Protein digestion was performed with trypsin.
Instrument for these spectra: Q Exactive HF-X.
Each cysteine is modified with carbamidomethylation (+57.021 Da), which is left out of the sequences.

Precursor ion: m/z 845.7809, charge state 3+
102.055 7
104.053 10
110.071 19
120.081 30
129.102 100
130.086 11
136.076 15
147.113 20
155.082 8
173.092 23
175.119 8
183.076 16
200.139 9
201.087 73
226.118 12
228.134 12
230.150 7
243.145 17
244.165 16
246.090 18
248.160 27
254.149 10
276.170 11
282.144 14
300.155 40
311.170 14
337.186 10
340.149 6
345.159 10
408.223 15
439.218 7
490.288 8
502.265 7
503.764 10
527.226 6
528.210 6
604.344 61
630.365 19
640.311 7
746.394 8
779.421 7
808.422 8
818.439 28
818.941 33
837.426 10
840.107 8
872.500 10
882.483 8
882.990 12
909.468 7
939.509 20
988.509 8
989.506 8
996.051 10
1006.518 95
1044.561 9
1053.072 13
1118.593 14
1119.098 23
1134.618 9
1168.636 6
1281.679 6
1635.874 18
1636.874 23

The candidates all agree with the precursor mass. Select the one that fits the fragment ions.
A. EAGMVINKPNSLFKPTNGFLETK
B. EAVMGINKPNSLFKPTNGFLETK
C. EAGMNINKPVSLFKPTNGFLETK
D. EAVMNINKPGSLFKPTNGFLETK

D, peptide EAVMNINKPGSLFKPTNGFLETK. Matched b and y ion counts: 10 for A, 13 for B, 10 for C and 18 for D.

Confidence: secure
Peak labels: a(1) at 102.055, immonium M at 104.053, immonium F at 120.081, y(1)-H2O at 129.102, y(1)-NH3 at 130.086, y(1) at 147.113, int(PG) at 155.082, a(2) at 173.092, b(2)-H2O at 183.076, int(NI-CO) at 200.139, b(2) at 201.087, int(NI) at 228.134, y(2)-H2O at 230.150, int(NK) at 243.145, int(MN) at 246.090, y(2) at 248.160, int(FK) at 276.170, b(3)-H2O at 282.144, b(3) at 300.155, int(VMN) at 345.159, y(4) at 490.288, int(PGSLF) at 502.265, y(9)^2 at 503.764, b(5)-H2O at 527.226, b(5)-NH3 at 528.210, int(PGSLFK) at 630.365, b(6)-H2O at 640.311, y(7) at 808.422, y(15)^2 at 818.439, y(15)^2 isotope at 818.941, p-NH3^3 at 840.107, y(16)^2 at 882.483, y(16)^2 isotope at 882.990, y(8) at 909.468, y(17)^2 at 939.509, y(9)-H2O at 988.509, y(9)-H2O isotope at 989.506, y(18)^2 at 996.051, y(9) at 1006.518, y(19)-NH3^2 at 1044.561, y(19)^2 at 1053.072, y(20)^2 at 1118.593, y(20)^2 isotope at 1119.098, y(10) at 1134.618, y(11) at 1281.679, y(15) at 1635.874, y(15) isotope at 1636.874